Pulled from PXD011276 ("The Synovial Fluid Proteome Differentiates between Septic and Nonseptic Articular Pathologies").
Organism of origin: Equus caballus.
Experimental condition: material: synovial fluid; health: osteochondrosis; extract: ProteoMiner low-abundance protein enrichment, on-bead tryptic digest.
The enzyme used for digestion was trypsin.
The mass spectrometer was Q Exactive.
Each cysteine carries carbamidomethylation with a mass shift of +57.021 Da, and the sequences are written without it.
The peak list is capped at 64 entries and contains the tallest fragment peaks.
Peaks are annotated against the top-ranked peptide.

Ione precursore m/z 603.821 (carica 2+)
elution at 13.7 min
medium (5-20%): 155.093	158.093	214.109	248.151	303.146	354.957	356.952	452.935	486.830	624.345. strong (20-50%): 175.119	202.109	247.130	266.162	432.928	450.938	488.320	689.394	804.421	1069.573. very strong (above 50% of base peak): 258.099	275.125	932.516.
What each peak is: 175.119 is y1 +R; 488.320 is y4 +SLI; 689.394 is y6 +SN; 804.421 is y7 +D; 932.516 is y8 +K; 1069.573 is y9 +H; 275.125 is b2 +HH; 303.146 is b5++ +KDS; 158.093 is y1-NH3; 247.130 is a2; 266.162 is internal-HK
Proposed peptide: HHKDSNSLIR (prob. 99%)
Modifications: none | Explained intensity: 62% | Bonds covered: 7 of 9 | Observed mass: 1205.627 Da | Residues whose order the peaks leave open: S7-I9